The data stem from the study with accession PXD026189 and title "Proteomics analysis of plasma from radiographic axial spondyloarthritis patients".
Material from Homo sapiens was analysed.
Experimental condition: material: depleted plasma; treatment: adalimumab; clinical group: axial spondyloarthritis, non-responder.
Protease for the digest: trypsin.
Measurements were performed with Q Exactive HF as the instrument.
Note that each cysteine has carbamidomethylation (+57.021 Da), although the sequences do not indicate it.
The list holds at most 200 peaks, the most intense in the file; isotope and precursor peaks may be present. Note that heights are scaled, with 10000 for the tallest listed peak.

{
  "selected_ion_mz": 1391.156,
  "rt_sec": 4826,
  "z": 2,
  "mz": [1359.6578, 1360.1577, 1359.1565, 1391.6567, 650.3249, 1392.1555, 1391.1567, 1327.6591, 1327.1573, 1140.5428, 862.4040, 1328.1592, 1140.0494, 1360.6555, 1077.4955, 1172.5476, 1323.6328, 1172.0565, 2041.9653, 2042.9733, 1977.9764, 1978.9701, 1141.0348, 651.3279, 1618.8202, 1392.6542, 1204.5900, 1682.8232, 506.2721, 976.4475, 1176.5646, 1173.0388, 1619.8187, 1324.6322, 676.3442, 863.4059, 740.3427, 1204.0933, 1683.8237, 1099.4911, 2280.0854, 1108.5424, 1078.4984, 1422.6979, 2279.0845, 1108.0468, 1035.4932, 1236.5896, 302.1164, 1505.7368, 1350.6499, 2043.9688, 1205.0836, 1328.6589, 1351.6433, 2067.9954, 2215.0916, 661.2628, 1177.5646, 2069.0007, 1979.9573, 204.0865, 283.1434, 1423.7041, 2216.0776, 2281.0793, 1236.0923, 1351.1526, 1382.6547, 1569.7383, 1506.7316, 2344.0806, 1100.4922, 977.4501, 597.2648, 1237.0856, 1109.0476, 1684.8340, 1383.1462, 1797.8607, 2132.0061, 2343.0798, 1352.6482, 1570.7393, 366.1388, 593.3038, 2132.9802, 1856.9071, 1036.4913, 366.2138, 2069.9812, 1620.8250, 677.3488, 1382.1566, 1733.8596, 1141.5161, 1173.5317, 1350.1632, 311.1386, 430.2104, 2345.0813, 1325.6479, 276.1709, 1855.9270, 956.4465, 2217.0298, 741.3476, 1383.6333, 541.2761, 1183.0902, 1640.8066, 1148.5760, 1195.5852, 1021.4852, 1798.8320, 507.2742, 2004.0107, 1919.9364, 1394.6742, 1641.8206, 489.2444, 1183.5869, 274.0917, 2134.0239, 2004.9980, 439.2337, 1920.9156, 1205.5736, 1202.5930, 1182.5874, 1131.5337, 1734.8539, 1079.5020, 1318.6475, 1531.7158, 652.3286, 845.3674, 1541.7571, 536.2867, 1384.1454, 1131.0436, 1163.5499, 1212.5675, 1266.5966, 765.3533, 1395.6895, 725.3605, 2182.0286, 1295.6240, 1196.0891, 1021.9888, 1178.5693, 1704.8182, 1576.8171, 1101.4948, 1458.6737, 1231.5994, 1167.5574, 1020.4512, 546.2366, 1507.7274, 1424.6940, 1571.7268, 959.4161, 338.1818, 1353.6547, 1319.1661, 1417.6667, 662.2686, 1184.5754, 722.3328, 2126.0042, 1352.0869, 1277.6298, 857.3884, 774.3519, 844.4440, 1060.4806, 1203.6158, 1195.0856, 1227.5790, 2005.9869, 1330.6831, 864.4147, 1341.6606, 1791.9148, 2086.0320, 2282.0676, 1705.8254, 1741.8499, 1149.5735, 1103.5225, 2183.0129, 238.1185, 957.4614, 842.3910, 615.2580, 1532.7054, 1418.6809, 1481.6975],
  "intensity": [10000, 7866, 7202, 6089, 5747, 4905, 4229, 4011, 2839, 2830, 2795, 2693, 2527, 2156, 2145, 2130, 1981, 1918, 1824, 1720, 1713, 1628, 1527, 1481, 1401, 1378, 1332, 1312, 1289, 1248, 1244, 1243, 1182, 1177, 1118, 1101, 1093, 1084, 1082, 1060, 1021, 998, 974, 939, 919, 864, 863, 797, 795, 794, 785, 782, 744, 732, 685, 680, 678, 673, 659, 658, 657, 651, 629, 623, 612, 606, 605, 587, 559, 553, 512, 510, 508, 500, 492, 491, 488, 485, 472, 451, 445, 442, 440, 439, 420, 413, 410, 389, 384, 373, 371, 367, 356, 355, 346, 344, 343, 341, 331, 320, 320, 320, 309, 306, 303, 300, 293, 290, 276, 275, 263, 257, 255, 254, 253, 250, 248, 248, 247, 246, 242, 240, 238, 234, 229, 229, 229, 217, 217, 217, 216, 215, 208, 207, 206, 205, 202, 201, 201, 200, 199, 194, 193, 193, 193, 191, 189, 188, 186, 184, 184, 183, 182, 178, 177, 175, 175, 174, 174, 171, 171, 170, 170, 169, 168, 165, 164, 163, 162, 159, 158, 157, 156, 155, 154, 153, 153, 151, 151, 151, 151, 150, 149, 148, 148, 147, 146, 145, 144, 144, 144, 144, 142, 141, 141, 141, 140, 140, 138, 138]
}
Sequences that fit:
1. YFKPGM[+15.9949]PFDLM[+15.9949]VFVTNPDGSPAYR [99%]
Matched intensity: 71%
Source protein: Complement C3 (C3, P01024)
Organism: Homo sapiens
Observed mass: 2780.297 Da
Interpreted peaks: precursor-CH4SO 2+ M+1 at 1359.6578; precursor-CH4SO 2+ M+2 at 1360.1577; precursor-CH4SO 2+ at 1359.1565; precursor 2+ M+1 at 1391.6567; y6 at 650.3249; precursor 2+ M+2 at 1392.1555; precursor 2+ at 1391.1567; y8 at 862.4040; precursor-CH4SO 2+ M+3 at 1360.6555; y10 at 1077.4955; y12 at 1323.6328; y18 at 2041.9653; y18 M+1 at 2042.9733; y18-CH4SO at 1977.9764; y18-CH4SO M+1 at 1978.9701; y6 M+1 at 651.3279; y15-CH4SO at 1618.8202; precursor 2+ M+3 at 1392.6542; y22-CH4SO 2+ M+1 at 1204.5900; y15 at 1682.8232; y4 at 506.2721; y9 at 976.4475; y11 at 1176.5646; y15-CH4SO M+1 at 1619.8187; y12 M+1 at 1324.6322; b6-CH4SO at 676.3442; y8 M+1 at 863.4059; b6 at 740.3427; y22-CH4SO 2+ at 1204.0933; y15 M+1 at 1683.8237; b9 at 1099.4911; y21-CH4SO M+1 at 2280.0854; y10 M+1 at 1078.4984; y13 at 1422.6979; y21-CH4SO at 2279.0845; b9-CH4SO at 1035.4932; y22 2+ M+1 at 1236.5896; internal-PGM[+15.9949] at 302.1164; y14-CH4SO at 1505.7368; y18 M+2 at 2043.9688; y22-CH4SO 2+ M+2 at 1205.0836; b18-CH4SO at 2067.9954; internal-PGM[+15.9949]PFD at 661.2628; y11 M+1 at 1177.5646; b18-CH4SO M+1 at 2069.0007; y18-CH4SO M+2 at 1979.9573; a2 at 283.1434; y13 M+1 at 1423.7041; y21-CH4SO M+2 at 2281.0793; y22 2+ at 1236.0923; precursor-H2O 2+ M+1 at 1382.6547; y14 at 1569.7383; y14-CH4SO M+1 at 1506.7316; y21 M+1 at 2344.0806; b9 M+1 at 1100.4922; y9 M+1 at 977.4501; y22 2+ M+2 at 1237.0856; y15 M+2 at 1684.8340; precursor-H2O 2+ M+2 at 1383.1462; y16 at 1797.8607; y21 at 2343.0798; y14 M+1 at 1570.7393; b5 at 593.3038; b9-CH4SO M+1 at 1036.4913; y15-CH4SO M+2 at 1620.8250; b6-CH4SO M+1 at 677.3488; precursor-H2O 2+ at 1382.1566; y16-CH4SO at 1733.8596; b2 at 311.1386; internal-KPGM[+15.9949] at 430.2104; y21 M+2 at 2345.0813; internal-FK at 276.1709; b6 M+1 at 741.3476; b14-CH4SO at 1640.8066; b10-CH4SO at 1148.5760; y18 2+ at 1021.4852; y4 M+1 at 507.2742; b12-CH4SO at 1394.6742; b14-CH4SO M+1 at 1641.8206; y4-NH3 at 489.2444; b3 at 439.2337; y16-CH4SO M+1 at 1734.8539; y10 M+2 at 1079.5020; y6 M+2 at 652.3286; b13-CH4SO at 1541.7571; b4 at 536.2867; b10 at 1212.5675; y7 at 765.3533; b12-CH4SO M+1 at 1395.6895; y20-CH4SO at 2182.0286; y18 2+ M+1 at 1021.9888; y11 M+2 at 1178.5693; b14 at 1704.8182; b9 M+2 at 1101.4948; b12 at 1458.6737; internal-PGM[+15.9949]PF at 546.2366; y14-CH4SO M+2 at 1507.7274; y9-NH3 at 959.4161; y2 at 338.1818; internal-PGM[+15.9949]PFD M+1 at 662.2686; a10 at 1184.5754; b6-H2O at 722.3328; y22-NH3 2+ at 1227.5790; y8 M+2 at 864.4147; y21-CH4SO M+3 at 2282.0676; b14 M+1 at 1705.8254; b10-CH4SO M+1 at 1149.5735